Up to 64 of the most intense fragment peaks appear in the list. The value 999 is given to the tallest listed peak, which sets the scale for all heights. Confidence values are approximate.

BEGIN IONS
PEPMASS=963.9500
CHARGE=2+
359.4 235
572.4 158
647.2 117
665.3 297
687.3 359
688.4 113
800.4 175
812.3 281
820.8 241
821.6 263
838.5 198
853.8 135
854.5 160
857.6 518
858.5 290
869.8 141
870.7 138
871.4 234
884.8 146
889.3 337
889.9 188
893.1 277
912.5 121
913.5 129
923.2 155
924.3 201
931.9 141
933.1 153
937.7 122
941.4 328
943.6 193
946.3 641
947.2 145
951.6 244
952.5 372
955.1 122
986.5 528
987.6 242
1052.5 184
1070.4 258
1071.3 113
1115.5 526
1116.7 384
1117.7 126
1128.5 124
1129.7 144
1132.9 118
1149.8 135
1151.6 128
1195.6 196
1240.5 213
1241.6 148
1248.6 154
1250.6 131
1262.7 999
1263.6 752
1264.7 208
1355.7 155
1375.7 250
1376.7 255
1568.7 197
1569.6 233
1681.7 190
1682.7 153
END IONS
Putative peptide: ASM[Oxidation]DMIFEEGLDNVIAR (65%); or ASMDM[Oxidation]IFEEGLDNVIAR (35%)
Protein match: alanine--glyoxylate transaminase (KP509_09G093100, A0A8T2U6I7)
Protein positions: 261-277
Taxon: Ceratopteris richardii
Ions assigned for the leading candidate: 572.4 (y5), 647.2 (b6-H2O), 665.3 (b6), 687.3 (y6), 800.4 (y7), 812.3 (b7), 857.6 (y8), 858.5 (y8 iso1), 941.4 (b8), 955.1 (precursor-H2O²⁺), 986.5 (y9), 987.6 (y9 iso1), 1052.5 (b9-H2O), 1070.4 (b9), 1071.3 (b9 iso1), 1115.5 (y10), 1116.7 (y10 iso1), 1240.5 (b11), 1241.6 (b11 iso1), 1262.7 (y11), 1263.6 (y11 iso1), 1355.7 (b12), 1375.7 (y12), 1376.7 (y12 iso1), 1568.7 (b14), 1569.6 (b14 iso1), 1681.7 (b15), 1682.7 (b15 iso1)

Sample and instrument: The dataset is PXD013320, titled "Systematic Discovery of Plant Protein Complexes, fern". The biological source of the sample is Ceratopteris richardii. Frozen fronds powdered, extracted in Tris/NaCl/NP40 buffer, fractionated by SEC (BioSep SEC-s4000), SP3 bead digestion with trypsin, C18 desalting, Orbitrap Fusion data-dependent CID, 75 min gradient. Sample details: run type: fraction series; material: frond extract; extract: native extract, size exclusion chromatography. The protease here was trypsin. Instrument of acquisition: Orbitrap Fusion. Fragments were measured at unit resolution, so match them within 0.5 m/z.